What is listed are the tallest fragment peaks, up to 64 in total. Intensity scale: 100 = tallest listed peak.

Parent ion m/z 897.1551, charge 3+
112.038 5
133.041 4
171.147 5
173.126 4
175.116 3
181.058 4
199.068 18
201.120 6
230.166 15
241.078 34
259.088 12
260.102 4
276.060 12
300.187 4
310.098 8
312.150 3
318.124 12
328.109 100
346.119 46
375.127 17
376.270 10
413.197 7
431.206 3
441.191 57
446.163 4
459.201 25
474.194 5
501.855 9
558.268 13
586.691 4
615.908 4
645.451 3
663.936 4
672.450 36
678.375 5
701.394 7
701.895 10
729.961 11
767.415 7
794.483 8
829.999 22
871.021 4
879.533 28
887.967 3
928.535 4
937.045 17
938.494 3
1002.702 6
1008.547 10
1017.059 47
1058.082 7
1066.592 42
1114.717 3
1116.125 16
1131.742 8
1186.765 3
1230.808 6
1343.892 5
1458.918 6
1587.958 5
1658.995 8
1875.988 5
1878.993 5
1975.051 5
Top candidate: (+42.01)-SESLVVC(+57.02)DVAEDLVEK(+229.16)LRK(+229.16) (high, 99%)
Modifications: acetylation on the N-terminus, carbamidomethylation on C7, a TMT 6/10/11-plex tag on K16 and a TMT 6/10/11-plex tag on K19 | Elemental formula: C111[13C]8H203N27[15N]2O38S | Theoretical neutral mass: 2688.4774 Da | Mass error: -12.6 ppm | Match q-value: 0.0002 | Protein match: Glia maturation factor beta (Gmfb, Q9CQI3)
Assignments:
376.270 → y1+
645.451 → y3+
1002.702 → y4+
501.855 → y4++
1131.742 → y5+
1230.808 → y6+
615.908 → y6++
1343.892 → y7+
672.450 → y7++
1458.918 → y8+
729.961 → y8++
1587.958 → y9+
794.483 → y9++
1658.995 → y10+
829.999 → y10++
879.533 → y11++
937.045 → y12++
1017.059 → y13++
1066.592 → y14++
1116.125 → y15++
259.088 → b2+
346.119 → b3+
459.201 → b4+
558.268 → b5+
1114.717 → y5-NH3+
663.936 → y7-NH3++
871.021 → y11-NH3++
928.535 → y12-NH3++
1008.547 → y13-NH3++
1058.082 → y14-NH3++
241.078 → b2-H2O+
328.109 → b3-H2O+
441.191 → b4-H2O+
318.124 → a3+
431.206 → a4+
173.126 → internal-SL-CO
201.120 → internal-SL
260.102 → internal-VC(+57.02)
276.060 → internal-C(+57.02)D
300.187 → internal-SLV
375.127 → internal-VC(+57.02)D
446.163 → internal-C(+57.02)DVA
474.194 → internal-VVC(+57.02)D
133.041 → C(cam) immonium
230.166 → intact tag

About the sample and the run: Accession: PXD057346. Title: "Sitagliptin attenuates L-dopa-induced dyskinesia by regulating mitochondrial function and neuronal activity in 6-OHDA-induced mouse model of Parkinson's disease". Biological source: Mus musculus. Sample details: run type: fraction series; material: striatum; mixed conditions: vehicle + L-dopa and sitagliptin + L-dopa; fraction: fraction 03. Protease: trypsin. How were the spectra acquired? On Orbitrap Exploris 240, using HCD.